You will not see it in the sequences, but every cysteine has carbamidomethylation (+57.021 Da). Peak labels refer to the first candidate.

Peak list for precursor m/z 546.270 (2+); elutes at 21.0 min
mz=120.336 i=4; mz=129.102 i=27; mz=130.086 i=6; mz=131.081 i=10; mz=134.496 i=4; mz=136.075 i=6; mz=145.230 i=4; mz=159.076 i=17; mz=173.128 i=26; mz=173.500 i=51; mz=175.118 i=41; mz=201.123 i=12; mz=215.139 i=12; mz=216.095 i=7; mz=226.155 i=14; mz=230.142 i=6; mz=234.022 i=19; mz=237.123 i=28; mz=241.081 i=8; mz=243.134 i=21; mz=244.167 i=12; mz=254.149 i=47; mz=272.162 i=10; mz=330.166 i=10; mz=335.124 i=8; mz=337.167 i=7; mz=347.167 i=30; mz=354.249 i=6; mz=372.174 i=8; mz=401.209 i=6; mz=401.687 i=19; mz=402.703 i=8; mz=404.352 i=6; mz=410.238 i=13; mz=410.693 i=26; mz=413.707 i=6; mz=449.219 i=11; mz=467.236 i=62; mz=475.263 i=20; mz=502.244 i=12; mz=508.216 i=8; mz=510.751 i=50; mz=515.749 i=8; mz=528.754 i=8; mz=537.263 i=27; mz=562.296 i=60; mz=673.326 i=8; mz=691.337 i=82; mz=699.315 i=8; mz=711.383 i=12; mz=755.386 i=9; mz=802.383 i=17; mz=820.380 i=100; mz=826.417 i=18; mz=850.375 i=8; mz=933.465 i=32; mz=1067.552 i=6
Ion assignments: 175.118 (y1); 347.167 (y3); 475.263 (y4); 562.296 (y5); 691.337 (y6); 820.380 (y7); 410.693 (y7^2+); 933.465 (y8); 467.236 (y8^2+); 510.751 (y9^2+); 159.076 (b2); 272.162 (b3); 401.209 (b4); 673.326 (y6-H2O); 337.167 (y6-H2O^2+); 401.687 (y7-H2O^2+); 502.244 (y9-NH3^2+); 254.149 (b3-H2O); 131.081 (a2); 244.167 (a3); 537.263 (precursor-H2O^2+); 173.128 (int. SL-CO); 201.123 (int. SL); 215.139 (int. LE-CO); 243.134 (int. LE); 330.166 (int. SLE); 372.174 (int. LEE)
Shortlist:
1. ASLEESKGDR (99%)
Molecular formula: C43H74N14O19
Calculated monoisotopic mass: 1090.5255 Da
Matched intensity: 69%
Backbone bonds with an ion: 8 of 9
Protein match: Cytoskeleton-associated protein 4 (Ckap4, Q8BMK4)
Position in protein: 253-262
Taxon: Mus musculus
Precursor neutral mass: 1090.525 Da

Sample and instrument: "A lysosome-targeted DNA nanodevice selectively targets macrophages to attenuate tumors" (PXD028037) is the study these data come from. Sample: Mus musculus. Cells lysed in 4% sodium deoxycholate, reduced with DTT, alkylated with iodoacetamide, trypsin digested overnight, SDC removed by TFA precipitation, desalted on Oasis HLB µElution plate; LC-MS/MS on Orbitrap Fusion Lumos. The proteins had been digested by trypsin. Data were collected with HCD fragmentation on Orbitrap Fusion Lumos.